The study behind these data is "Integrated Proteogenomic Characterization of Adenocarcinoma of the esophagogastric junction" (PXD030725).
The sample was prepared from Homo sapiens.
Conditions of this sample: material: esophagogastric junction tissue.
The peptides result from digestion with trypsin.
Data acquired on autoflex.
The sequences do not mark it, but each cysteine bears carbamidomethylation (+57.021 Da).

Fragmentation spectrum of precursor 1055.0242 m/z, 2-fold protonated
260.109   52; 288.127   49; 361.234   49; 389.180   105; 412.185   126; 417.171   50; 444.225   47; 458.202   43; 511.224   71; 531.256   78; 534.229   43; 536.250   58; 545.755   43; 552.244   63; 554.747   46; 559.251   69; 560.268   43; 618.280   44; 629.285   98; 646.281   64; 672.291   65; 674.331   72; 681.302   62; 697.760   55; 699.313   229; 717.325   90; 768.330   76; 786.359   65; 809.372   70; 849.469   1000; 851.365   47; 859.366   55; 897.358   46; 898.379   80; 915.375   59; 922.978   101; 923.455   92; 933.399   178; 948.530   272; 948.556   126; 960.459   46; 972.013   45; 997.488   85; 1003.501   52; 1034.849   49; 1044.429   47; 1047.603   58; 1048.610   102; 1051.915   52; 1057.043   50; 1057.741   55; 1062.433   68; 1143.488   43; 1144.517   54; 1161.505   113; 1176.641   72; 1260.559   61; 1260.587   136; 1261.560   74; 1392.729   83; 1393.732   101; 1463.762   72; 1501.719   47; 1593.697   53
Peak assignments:
* 412.185 = b3
* 458.202 = int(YFF)
* 531.256 = a4
* 559.251 = b4
* 646.281 = b5
* 699.313 = b6-H2O
* 717.325 = b6
* 786.359 = b7-H2O
* 849.469 = y7
* 915.375 = b8-H2O
* 922.978 = y16++
* 933.399 = b8
* 948.530 = y8
* 1044.429 = b9-H2O
* 1047.603 = y9
* 1062.433 = b9
* 1143.488 = b10-H2O
* 1161.505 = b10
* 1176.641 = y10
* 1260.587 = b11
* 1392.729 = y12
* 1393.732 = y12 isotope
* 1463.762 = y13
Assignment: TYFFSASEEVVPEYVTLK [99%]
Intensity explained: 56%
Bond coverage: 9 of 17
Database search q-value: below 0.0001
Taxon: Homo sapiens
Measured neutral mass: 2108.034 Da
Specificity: one end was not made by the enzyme